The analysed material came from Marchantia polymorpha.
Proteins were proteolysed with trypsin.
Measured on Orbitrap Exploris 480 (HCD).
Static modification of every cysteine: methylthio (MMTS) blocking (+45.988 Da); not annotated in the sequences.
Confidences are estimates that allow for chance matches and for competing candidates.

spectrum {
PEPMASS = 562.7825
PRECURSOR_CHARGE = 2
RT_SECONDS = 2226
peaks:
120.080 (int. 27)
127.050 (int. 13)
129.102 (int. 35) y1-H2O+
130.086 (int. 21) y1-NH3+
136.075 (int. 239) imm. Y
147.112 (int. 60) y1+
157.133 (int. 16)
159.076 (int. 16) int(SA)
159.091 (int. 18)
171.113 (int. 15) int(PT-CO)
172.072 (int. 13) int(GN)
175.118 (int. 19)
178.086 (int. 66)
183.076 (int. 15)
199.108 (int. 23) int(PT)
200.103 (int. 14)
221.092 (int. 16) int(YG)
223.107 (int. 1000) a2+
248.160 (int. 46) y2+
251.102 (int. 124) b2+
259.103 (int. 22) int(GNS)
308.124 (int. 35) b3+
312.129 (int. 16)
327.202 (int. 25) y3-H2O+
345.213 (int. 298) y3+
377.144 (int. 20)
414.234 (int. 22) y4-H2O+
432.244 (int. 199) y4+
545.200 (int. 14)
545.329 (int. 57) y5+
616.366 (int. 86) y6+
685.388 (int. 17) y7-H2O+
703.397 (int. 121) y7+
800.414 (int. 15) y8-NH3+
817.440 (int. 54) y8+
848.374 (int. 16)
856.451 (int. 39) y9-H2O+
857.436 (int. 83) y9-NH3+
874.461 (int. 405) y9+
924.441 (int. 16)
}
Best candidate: SYGNSALSPTK (confidence 0.99)
Molecular formula: C48H77N13O18
Error: -0.4 ppm
Explained intensity: 92%
Cleavages seen: 9 of 10
Peptide ends: one end was not made by the enzyme